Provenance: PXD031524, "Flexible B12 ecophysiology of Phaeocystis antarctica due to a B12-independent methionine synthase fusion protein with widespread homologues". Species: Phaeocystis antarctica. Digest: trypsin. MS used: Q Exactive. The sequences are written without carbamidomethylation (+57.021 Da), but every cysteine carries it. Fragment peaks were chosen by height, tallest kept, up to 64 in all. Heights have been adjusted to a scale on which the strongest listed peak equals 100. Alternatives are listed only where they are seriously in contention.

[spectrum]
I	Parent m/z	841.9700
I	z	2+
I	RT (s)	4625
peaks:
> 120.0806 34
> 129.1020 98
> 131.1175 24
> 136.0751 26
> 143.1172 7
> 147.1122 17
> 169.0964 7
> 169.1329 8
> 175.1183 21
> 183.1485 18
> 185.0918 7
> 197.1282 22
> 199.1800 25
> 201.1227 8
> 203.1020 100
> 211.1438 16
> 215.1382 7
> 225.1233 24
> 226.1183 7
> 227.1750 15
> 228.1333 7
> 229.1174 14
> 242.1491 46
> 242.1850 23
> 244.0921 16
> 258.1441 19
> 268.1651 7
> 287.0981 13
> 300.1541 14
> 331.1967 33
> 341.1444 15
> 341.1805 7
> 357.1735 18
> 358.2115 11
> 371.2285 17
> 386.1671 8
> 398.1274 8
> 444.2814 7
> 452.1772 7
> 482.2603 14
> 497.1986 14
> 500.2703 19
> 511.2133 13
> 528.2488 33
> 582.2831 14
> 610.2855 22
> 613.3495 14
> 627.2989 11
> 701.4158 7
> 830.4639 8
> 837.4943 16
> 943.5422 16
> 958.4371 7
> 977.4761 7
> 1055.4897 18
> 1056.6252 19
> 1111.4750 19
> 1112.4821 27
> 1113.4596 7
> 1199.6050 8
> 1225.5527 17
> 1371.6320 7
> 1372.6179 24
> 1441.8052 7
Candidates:
  LQDNGVLLEGSLLKPS (very high, 99%)
Modifications: none
Molecular formula: C74H127N19O25
Monoisotopic mass: 1681.9251 Da
Mass error: +0.2 ppm
Cleavages seen: 9 of 15
Protein's organism: Phaeocystis antarctica
Measured neutral mass: 1681.925 Da
Termini: one end was not made by the enzyme
Ion assignments:
m/z 203.1020: y_2
m/z 331.1967: y_3
m/z 444.2814: y_4
m/z 701.4158: y_7
m/z 830.4639: y_8
m/z 943.5422: y_9
m/z 1056.6252: y_10
m/z 1441.8052: y_14
m/z 242.1491: b_2
m/z 357.1735: b_3
m/z 627.2989: b_6
m/z 185.0918: y_2-H2O
m/z 225.1233: b_2-NH3
m/z 511.2133: b_5-NH3
m/z 610.2855: b_6-NH3
m/z 258.1441: internal GSL
m/z 287.0981: internal DNG
m/z 300.1541: internal LEG
m/z 371.2285: internal GSLL
m/z 386.1671: internal DNGV